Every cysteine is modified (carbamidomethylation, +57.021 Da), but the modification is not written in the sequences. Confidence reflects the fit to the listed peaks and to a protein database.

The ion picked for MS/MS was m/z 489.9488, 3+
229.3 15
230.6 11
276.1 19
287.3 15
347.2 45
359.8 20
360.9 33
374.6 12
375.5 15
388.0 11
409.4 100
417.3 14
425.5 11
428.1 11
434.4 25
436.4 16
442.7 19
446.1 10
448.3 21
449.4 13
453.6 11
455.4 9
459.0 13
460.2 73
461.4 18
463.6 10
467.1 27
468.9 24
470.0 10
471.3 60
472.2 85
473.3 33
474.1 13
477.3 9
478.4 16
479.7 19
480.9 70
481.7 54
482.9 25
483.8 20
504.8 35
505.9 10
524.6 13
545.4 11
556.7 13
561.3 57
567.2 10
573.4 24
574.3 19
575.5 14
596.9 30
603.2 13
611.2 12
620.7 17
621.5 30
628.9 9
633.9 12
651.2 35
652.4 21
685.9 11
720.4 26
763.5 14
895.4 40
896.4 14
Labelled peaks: y2 (276.1), y5²⁺ (287.3), y3 (347.2), y6²⁺ (360.9), b7²⁺ (374.6), y7²⁺ (409.4), b8²⁺ (448.3), y4 (460.2), y4 isotope (461.4), b9²⁺ (504.8), b10²⁺ (561.3), y5 (573.4), b11²⁺ (596.9), b6 (651.2), y6 (720.4), b8 (895.4), b8 isotope (896.4)
Best match: THAVIEPFIIATR
Confidence: firm
Modified residues: none
Elemental formula: C68H110N18O18
Calculated monoisotopic mass: 1466.8245 Da
Cleavages seen: 6 of 12
Order not fixed by the main ion series: T1-E6, T12-R13

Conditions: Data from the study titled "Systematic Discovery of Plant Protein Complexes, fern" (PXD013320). Biological source: Ceratopteris richardii. Digest: trypsin. MS used: Orbitrap Fusion. Expect fragment mass errors of up to 0.5 m/z.